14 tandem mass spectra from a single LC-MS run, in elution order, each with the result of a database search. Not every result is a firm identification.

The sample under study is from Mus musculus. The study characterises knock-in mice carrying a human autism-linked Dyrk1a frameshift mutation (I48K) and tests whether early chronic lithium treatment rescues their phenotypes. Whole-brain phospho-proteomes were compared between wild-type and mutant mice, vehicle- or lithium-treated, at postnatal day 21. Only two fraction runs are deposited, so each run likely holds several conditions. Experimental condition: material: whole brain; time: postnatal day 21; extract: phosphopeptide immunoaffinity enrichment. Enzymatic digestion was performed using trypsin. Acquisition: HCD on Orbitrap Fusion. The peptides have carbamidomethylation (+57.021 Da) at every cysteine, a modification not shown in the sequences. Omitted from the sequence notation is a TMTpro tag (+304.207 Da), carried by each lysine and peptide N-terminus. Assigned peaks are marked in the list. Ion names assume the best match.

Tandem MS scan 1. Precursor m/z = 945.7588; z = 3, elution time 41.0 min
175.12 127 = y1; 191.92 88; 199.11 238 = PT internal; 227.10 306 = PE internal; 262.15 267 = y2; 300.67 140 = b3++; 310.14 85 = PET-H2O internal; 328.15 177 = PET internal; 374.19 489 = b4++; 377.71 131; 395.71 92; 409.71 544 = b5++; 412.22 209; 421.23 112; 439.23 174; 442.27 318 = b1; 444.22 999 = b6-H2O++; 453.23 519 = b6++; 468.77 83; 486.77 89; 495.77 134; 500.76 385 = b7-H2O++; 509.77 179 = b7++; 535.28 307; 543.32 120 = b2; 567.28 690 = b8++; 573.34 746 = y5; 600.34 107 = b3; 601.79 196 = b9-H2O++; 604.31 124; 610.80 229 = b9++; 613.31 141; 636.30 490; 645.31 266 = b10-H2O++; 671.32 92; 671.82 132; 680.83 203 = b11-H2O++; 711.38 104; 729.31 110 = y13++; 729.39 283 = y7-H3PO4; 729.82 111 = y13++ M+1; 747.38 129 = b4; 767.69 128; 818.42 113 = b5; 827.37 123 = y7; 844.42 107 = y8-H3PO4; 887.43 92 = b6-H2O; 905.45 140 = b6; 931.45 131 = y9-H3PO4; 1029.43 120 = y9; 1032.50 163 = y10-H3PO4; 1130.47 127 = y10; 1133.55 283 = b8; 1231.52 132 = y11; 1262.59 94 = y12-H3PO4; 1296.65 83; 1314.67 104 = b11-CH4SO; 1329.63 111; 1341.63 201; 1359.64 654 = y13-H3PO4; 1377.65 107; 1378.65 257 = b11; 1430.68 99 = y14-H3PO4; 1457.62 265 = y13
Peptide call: HTGM[Oxidation]ASIDSSAPETTSDSS[Phospho]PTLSR
Confidence in the match: 85%
Competing matches: HTGM[Oxidation]ASIDSSAPETTSDS[Phospho]SPTLSR [15%]
Theoretical neutral mass: 2834.2602 Da | Cleavages seen: 17 of 23 | Protein match: Zinc finger SWIM domain-containing protein 8 (Zswim8, Q3UHH1)

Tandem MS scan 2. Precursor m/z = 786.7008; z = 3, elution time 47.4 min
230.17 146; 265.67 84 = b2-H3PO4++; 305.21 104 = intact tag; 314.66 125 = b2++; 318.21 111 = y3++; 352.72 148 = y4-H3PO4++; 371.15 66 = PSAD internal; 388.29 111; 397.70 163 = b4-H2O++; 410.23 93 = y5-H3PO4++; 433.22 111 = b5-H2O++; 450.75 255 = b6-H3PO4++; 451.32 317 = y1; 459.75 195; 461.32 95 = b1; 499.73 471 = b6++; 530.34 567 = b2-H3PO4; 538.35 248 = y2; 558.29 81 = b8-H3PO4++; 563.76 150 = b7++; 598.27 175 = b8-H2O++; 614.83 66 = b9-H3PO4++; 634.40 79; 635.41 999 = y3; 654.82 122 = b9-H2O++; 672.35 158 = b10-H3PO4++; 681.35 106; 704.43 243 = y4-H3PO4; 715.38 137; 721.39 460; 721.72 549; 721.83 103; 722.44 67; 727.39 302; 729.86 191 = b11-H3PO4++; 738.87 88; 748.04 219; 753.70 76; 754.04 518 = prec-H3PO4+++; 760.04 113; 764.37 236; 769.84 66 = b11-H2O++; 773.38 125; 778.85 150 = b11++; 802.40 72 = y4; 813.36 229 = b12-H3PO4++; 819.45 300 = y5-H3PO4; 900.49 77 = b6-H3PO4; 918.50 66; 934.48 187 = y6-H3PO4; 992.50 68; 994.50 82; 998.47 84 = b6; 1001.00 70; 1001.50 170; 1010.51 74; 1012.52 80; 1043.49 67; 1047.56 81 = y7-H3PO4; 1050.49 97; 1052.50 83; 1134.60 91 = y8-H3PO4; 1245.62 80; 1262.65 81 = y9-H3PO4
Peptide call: RS[Phospho]PSADQSLDDS[Phospho]PSK
Confidence in the match: 99%
Theoretical neutral mass: 2357.0798 Da | Cleavages seen: 8 of 14 | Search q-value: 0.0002 | Protein match: Potassium voltage-gated channel subfamily KQT member 2 (Kcnq2, Q9Z351)

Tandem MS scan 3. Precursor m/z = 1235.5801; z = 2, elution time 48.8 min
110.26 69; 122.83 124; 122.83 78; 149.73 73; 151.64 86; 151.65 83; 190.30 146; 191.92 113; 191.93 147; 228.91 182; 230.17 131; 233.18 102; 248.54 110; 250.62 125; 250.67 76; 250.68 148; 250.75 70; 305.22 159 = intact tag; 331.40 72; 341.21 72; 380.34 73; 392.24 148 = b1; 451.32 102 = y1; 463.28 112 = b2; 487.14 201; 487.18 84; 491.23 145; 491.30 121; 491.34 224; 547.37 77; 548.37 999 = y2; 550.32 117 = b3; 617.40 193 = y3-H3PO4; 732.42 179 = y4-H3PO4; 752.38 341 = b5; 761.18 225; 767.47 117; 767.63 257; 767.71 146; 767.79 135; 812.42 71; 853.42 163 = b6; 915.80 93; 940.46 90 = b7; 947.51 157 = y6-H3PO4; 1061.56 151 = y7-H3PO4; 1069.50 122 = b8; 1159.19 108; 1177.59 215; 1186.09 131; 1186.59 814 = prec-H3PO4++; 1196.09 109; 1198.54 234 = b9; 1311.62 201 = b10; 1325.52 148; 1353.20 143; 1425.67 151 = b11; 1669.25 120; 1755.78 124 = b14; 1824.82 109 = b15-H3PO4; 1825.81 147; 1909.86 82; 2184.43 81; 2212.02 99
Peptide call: SASSDTSEELNSQDS[Phospho]PK
Confidence in the match: 99%
Theoretical neutral mass: 2469.1405 Da | Cleavages seen: 13 of 16 | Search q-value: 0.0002 | Protein match: Na(+)/H(+) exchange regulatory cofactor NHE-RF1 (Nherf1, P70441)

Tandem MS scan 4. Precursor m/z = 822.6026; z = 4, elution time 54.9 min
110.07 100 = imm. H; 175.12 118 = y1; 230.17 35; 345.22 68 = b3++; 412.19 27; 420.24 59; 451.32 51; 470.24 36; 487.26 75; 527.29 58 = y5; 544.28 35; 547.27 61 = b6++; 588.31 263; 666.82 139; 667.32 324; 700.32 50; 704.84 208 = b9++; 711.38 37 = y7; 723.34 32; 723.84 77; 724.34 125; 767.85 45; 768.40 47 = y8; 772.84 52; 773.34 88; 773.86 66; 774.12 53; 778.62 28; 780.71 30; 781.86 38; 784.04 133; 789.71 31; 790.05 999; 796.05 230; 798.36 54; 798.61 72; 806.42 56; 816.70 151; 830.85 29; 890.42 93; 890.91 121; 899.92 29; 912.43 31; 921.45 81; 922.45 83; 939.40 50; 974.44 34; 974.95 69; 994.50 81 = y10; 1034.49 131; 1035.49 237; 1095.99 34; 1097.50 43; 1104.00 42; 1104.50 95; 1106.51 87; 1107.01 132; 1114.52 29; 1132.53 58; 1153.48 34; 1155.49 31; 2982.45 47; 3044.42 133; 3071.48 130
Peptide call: RLDCEDVTDPSTEHS[Phospho]S[Phospho]PEGPSPGPTR
Confidence in the match: 50%
Competing matches: RLDCEDVTDPS[Phospho]TEHSS[Phospho]PEGPSPGPTR [15%]; RLDCEDVTDPST[Phospho]EHSS[Phospho]PEGPSPGPTR [10%]; RLDCEDVTDPS[Phospho]TEHS[Phospho]SPEGPSPGPTR [5%]
Protein match: Transmembrane protein 200C (Tmem200c, J3QK46)

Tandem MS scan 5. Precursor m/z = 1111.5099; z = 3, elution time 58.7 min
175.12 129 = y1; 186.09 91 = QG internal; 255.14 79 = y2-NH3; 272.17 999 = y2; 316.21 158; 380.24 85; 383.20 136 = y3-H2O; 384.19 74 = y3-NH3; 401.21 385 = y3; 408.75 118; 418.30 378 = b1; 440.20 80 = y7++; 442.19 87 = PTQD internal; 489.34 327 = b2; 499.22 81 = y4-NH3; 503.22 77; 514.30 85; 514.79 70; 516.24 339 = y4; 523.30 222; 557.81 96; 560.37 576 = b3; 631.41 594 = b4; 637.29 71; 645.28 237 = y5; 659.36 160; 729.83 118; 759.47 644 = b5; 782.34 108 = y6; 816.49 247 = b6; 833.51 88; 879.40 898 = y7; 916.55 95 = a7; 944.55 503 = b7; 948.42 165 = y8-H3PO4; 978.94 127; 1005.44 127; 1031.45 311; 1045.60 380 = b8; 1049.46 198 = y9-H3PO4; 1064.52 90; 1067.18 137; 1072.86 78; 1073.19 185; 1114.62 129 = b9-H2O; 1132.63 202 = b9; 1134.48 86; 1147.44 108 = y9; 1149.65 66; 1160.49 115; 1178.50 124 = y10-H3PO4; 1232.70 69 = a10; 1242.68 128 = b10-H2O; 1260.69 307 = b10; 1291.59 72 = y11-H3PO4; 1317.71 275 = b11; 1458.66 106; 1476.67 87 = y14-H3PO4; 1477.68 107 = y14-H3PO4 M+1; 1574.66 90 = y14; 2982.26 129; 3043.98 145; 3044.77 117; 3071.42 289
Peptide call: LAAAQGQTSQGPTQDGGALETS[Phospho]PHEDEPR
Confidence in the match: 98%
Theoretical neutral mass: 3331.5279 Da | Cleavages seen: 20 of 28 | Protein match: Elongation factor-like GTPase 1 (Efl1, Q8C0D5)

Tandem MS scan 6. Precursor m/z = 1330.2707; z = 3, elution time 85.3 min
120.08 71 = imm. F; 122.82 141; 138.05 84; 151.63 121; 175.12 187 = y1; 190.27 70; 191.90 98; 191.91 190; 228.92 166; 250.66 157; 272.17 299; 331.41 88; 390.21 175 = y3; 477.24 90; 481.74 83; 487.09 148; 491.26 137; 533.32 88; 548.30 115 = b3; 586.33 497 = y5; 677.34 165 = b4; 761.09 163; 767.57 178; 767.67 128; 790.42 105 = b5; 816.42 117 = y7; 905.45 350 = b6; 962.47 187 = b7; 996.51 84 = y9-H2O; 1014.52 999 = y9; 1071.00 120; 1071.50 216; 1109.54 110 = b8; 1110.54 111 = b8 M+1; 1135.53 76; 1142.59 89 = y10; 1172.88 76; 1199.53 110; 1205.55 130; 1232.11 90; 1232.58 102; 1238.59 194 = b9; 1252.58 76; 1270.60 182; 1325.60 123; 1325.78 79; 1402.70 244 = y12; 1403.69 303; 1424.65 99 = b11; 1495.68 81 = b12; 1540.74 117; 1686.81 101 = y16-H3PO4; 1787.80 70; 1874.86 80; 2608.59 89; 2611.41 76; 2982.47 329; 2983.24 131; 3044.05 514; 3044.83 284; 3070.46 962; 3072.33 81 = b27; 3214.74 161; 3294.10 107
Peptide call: GGEELDGFEGEASSTSM[Oxidation]ISGASS[Phospho]PYQPTTEPVSQR
Confidence in the match: 75%
Competing matches: GGEELDGFEGEASSTSM[Oxidation]ISGAS[Phospho]SPYQPTTEPVSQR [10%]
Protein match: CKLF-like MARVEL transmembrane domain-containing protein 4 (Cmtm4, Q8CJ61)

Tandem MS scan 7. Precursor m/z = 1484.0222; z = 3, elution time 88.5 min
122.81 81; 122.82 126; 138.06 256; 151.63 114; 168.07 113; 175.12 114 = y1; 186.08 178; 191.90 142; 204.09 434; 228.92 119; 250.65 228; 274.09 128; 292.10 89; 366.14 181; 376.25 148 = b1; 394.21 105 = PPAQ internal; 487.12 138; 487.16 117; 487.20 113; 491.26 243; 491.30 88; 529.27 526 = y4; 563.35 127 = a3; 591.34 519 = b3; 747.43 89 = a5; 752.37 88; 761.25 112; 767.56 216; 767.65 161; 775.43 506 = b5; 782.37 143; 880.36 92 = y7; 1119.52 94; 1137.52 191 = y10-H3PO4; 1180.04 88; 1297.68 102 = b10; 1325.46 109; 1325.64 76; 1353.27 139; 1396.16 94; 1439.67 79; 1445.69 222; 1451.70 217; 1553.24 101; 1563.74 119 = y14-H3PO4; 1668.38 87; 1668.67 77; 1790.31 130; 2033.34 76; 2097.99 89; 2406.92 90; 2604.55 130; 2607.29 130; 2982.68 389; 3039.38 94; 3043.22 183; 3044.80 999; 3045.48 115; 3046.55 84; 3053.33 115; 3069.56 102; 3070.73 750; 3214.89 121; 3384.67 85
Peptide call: ASQPSPPAQEAGYSTLAQSYTPDHPSELPEEPSS[Phospho]PQER
Confidence in the match: 55%
Competing matches: ASQPSPPAQEAGYSTLAQSYTPDHPSELPEEPS[Phospho]SPQER [5%]

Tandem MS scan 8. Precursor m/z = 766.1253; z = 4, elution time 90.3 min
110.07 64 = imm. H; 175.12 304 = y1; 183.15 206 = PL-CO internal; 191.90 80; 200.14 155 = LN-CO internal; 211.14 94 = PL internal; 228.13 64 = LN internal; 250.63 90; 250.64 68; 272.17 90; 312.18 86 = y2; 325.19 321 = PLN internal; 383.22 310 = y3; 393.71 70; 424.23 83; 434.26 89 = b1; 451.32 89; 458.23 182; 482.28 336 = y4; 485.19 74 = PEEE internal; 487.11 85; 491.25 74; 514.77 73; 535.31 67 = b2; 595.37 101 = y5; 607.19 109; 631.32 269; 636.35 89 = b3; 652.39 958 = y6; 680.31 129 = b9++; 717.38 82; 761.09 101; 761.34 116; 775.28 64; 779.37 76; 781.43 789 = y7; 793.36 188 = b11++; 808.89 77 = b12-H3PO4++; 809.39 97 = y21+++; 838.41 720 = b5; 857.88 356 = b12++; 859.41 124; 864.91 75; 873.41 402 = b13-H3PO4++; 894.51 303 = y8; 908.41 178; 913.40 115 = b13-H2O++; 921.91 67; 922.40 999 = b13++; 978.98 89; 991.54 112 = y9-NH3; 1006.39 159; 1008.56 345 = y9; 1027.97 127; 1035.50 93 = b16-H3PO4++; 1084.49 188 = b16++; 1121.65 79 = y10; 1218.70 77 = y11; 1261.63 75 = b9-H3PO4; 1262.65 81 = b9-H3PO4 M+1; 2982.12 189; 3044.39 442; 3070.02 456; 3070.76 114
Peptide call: ETTSDPSRT[Phospho]PEEEPLNLEGLVAHR
Confidence in the match: 75%
Competing matches: ETTSDPS[Phospho]RTPEEEPLNLEGLVAHR [25%]
Protein match: Tensin-1 (Tns1, E9Q0S6)

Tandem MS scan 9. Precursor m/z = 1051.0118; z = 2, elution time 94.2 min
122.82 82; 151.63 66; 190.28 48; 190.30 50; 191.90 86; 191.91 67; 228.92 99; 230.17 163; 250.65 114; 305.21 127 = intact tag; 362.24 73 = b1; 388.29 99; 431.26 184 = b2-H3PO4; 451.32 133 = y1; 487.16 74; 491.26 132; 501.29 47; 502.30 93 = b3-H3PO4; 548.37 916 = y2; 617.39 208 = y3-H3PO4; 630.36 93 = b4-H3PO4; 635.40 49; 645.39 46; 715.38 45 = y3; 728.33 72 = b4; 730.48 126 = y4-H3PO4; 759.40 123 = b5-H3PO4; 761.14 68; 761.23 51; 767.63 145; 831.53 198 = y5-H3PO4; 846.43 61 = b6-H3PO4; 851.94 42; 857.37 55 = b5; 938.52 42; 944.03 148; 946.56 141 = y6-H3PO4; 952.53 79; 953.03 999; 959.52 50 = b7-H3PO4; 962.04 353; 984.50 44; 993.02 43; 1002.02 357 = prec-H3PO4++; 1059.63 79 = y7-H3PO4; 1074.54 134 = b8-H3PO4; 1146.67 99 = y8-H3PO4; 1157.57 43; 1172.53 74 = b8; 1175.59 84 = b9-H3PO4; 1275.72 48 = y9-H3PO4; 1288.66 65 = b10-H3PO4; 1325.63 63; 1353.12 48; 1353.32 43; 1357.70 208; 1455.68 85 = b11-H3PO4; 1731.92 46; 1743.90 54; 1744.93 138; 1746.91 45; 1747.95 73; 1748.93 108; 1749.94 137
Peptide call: GS[Phospho]AQESLDTIS[Phospho]PK
Confidence in the match: 99%
Theoretical neutral mass: 2100.0038 Da | Cleavages seen: 7 of 12 | Protein match: Microtubule-associated protein 2 (Map2, P20357)

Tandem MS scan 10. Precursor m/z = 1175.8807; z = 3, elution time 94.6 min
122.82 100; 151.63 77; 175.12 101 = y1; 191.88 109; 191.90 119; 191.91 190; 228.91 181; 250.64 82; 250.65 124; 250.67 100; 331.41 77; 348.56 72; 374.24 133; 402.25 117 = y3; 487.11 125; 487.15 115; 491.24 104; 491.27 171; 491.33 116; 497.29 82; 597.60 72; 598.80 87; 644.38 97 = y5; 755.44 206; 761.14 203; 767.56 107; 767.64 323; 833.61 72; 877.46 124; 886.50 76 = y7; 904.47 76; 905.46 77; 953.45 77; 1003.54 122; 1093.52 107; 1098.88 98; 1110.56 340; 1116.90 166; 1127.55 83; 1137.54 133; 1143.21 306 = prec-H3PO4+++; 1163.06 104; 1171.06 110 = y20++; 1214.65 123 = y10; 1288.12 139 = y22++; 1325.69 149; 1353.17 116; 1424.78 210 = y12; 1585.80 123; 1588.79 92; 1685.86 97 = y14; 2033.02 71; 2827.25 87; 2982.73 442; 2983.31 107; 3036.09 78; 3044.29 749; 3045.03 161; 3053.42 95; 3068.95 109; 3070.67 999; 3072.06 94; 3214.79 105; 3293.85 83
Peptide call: S[Phospho]VVNS[Phospho]PHHSTQSDTCPLAQEEILEINR
Confidence in the match: 90%
Theoretical neutral mass: 3524.5969 Da | Cleavages seen: 9 of 26 | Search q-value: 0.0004 | Protein match: Voltage-gated potassium channel KCNC1 (Kcnc1, P15388)

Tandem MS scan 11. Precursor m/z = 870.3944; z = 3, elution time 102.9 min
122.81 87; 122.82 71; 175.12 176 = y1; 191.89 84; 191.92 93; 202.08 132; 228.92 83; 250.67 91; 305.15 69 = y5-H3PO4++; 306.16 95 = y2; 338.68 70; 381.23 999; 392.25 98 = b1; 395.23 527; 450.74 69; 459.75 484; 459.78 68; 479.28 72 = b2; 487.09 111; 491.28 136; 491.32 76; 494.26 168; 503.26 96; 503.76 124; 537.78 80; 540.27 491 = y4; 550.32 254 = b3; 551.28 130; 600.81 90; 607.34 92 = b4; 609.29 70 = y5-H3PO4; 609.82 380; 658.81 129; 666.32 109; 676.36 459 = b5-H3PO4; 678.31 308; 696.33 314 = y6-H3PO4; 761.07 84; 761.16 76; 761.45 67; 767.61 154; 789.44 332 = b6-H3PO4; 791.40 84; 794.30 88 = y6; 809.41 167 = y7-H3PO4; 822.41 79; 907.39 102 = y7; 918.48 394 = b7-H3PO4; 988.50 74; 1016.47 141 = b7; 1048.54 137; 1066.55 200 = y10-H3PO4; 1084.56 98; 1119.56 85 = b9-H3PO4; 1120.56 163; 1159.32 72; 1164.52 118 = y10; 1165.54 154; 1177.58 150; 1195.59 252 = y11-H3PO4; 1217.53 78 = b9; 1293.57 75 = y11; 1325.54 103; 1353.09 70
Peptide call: SSAGS[Phospho]LESNVEGSIISS[Phospho]PHMR
Confidence in the match: 99%
Theoretical neutral mass: 2608.1566 Da | Cleavages seen: 13 of 20 | Protein match: IQ motif and Sec7 domain 1 (Iqsec1, E9PUA3)

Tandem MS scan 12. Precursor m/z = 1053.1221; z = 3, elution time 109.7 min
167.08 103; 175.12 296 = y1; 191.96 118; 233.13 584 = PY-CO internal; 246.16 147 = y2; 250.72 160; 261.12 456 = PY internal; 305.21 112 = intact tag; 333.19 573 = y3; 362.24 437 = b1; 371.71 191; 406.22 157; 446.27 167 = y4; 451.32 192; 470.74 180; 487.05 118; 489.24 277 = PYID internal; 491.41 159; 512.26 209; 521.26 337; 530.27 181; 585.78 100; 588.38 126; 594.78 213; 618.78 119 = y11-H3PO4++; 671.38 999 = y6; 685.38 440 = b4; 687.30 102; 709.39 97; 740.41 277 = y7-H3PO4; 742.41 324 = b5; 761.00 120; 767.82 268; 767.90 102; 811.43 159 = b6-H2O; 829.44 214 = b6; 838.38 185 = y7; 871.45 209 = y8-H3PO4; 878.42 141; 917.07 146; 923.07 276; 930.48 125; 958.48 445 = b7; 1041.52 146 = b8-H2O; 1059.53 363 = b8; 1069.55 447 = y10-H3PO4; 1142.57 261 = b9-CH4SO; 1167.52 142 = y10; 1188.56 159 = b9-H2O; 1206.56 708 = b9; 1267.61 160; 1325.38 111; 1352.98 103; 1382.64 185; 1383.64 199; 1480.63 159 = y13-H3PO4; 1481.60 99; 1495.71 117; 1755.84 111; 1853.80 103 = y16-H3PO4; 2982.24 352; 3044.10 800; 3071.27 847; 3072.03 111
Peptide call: GPPEGSETM[Oxidation]PYIDES[Phospho]PTMS[Phospho]PQLSAR
Confidence in the match: 99%
Theoretical neutral mass: 3156.3395 Da | Cleavages seen: 14 of 24 | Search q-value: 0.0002 | Protein match: Active breakpoint cluster region-related protein (Abr, Q5SSL4)

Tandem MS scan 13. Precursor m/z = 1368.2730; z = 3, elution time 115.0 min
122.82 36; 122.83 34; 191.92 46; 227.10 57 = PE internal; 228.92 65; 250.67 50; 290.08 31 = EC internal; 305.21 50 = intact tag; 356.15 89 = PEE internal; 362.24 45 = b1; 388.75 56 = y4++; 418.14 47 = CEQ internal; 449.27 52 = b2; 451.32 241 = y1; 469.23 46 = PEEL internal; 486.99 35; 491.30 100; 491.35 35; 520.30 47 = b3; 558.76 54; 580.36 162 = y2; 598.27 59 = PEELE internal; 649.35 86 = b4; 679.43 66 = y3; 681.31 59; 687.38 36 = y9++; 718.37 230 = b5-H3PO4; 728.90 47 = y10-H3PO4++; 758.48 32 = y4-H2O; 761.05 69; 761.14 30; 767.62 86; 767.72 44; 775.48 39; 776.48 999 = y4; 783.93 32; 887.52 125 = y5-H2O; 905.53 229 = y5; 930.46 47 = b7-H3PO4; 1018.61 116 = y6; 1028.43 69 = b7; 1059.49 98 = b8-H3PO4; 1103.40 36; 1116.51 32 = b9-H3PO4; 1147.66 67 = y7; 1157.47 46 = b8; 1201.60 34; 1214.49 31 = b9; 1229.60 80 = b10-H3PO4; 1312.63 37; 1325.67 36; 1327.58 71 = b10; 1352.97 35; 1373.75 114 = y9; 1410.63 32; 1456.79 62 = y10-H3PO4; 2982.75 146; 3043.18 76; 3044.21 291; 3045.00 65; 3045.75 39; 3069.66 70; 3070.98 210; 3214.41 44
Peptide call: GSAES[Phospho]PDEGITTTEGEGECEQT[Phospho]PEELEPVEK
Confidence in the match: 95%
Theoretical neutral mass: 4101.7672 Da | Cleavages seen: 16 of 30 | Protein match: Microtubule-associated protein 1B (Map1b, P14873)

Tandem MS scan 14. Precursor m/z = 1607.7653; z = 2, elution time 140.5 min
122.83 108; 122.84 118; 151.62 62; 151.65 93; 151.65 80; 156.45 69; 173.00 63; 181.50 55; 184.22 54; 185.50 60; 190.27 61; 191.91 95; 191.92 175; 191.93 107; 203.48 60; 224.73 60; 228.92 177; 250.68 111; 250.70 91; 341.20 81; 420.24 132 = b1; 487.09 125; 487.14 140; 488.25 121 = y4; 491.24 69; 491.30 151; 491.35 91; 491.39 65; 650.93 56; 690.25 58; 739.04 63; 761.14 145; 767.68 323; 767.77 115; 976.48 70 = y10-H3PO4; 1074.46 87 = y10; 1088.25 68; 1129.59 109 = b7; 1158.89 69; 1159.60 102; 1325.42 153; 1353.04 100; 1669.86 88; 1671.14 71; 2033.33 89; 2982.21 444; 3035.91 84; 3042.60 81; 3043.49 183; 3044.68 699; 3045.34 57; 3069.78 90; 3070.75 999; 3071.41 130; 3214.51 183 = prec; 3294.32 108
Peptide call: DPLEEIQPLNDLDESQPPAPGS[Phospho]PESR
Confidence in the match: 60%